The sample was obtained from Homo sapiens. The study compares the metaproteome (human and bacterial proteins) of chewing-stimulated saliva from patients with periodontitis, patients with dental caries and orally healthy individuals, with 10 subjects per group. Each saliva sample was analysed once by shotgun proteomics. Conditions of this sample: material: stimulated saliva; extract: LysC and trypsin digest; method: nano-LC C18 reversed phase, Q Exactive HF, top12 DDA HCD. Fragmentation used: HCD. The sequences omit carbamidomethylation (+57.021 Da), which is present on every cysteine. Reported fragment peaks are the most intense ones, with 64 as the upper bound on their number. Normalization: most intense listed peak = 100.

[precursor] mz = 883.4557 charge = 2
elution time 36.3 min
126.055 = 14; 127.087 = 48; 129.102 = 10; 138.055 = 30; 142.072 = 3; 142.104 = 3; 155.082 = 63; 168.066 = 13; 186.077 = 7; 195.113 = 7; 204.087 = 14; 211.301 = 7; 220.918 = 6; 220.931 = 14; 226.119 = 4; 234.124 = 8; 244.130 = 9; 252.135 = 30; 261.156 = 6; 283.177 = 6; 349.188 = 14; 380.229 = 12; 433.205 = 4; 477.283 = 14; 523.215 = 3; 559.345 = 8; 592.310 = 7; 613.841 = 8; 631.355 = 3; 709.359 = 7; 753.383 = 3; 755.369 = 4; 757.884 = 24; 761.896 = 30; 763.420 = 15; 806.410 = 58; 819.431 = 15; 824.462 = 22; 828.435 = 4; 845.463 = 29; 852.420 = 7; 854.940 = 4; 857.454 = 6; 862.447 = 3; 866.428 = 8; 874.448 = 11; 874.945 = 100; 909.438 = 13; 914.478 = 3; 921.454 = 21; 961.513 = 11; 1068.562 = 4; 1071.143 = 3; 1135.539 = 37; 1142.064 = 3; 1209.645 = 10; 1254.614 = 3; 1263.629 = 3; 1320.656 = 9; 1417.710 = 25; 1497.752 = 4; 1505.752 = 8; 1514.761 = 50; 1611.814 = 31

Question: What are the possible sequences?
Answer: GPPPPGKPQ(+0.98)GPPPQGDNK
P(correct): 90%
Alternative assignments: none

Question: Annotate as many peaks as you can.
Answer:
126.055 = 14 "?"; 127.087 = 48 "a2"; 129.102 = 10 "y1-H2O"; 138.055 = 30 "?"; 142.072 = 3 "?"; 142.104 = 3 "?"; 155.082 = 63 "b2"; 168.066 = 13 "?"; 186.077 = 7 "?"; 195.113 = 7 "internal-PP"; 204.087 = 14 "?"; 211.301 = 7 "?"; 220.918 = 6 "?"; 220.931 = 14 "?"; 226.119 = 4 "internal-PQ"; 234.124 = 8 "b3-H2O"; 244.130 = 9 "y2-NH3"; 252.135 = 30 "b3"; 261.156 = 6 "y2"; 283.177 = 6 "internal-PGK"; 349.188 = 14 "b4"; 380.229 = 12 "internal-PPGK"; 433.205 = 4 "y4"; 477.283 = 14 "internal-PPPGK"; 523.215 = 3 "?"; 559.345 = 8 "?"; 592.310 = 7 "?"; 613.841 = 8 "?"; 631.355 = 3 "b7"; 709.359 = 7 "y14++"; 753.383 = 3 "?"; 755.369 = 4 "y7"; 757.884 = 24 "y15++"; 761.896 = 30 "?"; 763.420 = 15 "?"; 806.410 = 58 "y16++"; 819.431 = 15 "?"; 824.462 = 22 "?"; 828.435 = 4 "?"; 845.463 = 29 "?"; 852.420 = 7 "y8"; 854.940 = 4 "y17++"; 857.454 = 6 "b9"; 862.447 = 3 "?"; 866.428 = 8 "?"; 874.448 = 11 "parent-H2O++"; 874.945 = 100 "?"; 909.438 = 13 "y9"; 914.478 = 3 "b10"; 921.454 = 21 "?"; 961.513 = 11 "?"; 1068.562 = 4 "?"; 1071.143 = 3 "?"; 1135.539 = 37 "y11"; 1142.064 = 3 "?"; 1209.645 = 10 "?"; 1254.614 = 3 "?"; 1263.629 = 3 "y12"; 1320.656 = 9 "y13"; 1417.710 = 25 "y14"; 1497.752 = 4 "?"; 1505.752 = 8 "b16"; 1514.761 = 50 "y15"; 1611.814 = 31 "y16"